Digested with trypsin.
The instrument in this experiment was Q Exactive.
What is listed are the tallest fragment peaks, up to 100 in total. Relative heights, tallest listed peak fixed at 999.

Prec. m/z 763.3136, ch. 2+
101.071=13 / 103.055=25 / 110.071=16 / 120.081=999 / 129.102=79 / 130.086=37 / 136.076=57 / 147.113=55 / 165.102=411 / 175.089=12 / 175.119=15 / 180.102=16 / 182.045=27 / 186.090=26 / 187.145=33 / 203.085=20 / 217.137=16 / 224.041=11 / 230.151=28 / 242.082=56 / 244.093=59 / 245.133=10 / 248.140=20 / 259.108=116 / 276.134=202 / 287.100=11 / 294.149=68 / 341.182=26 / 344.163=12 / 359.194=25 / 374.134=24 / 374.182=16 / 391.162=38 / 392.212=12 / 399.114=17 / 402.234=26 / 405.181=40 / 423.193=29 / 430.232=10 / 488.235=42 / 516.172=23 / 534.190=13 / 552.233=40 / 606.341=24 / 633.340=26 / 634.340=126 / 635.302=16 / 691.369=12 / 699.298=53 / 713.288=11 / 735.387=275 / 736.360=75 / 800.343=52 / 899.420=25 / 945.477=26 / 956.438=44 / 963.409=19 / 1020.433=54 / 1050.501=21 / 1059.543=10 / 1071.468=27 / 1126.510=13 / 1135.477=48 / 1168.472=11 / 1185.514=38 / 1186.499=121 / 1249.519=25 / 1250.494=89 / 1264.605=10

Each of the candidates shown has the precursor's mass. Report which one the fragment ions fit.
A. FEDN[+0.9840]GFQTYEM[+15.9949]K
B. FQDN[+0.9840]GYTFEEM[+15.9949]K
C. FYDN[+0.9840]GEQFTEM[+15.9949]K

FQDN[+0.9840]GYTFEEM[+15.9949]K, candidate B. Matches (b and y ions) = 4 for A, 12 for B and 3 for C.

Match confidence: confident
Labelled peaks: 147.113 is y1; 294.149 is y2; 423.193 is y3; 552.233 is y4; 699.298 is y5; 800.343 is y6; 963.409 is y7; 1020.433 is y8; 1135.477 is y9; 1250.494 is y10; 276.134 is b2; 391.162 is b3; 129.102 is y1-H2O; 130.086 is y1-NH3; 230.151 is y2-CH4SO; 359.194 is y3-CH4SO; 405.181 is y3-H2O; 488.235 is y4-CH4SO; 635.302 is y5-CH4SO; 899.420 is y7-CH4SO; 956.438 is y8-CH4SO; 1071.468 is y9-CH4SO; 259.108 is b2-NH3; 374.134 is b3-NH3; 248.140 is a2; 244.093 is int QD; 101.071 is imm(Q); 120.081 is imm(F); 136.076 is imm(Y)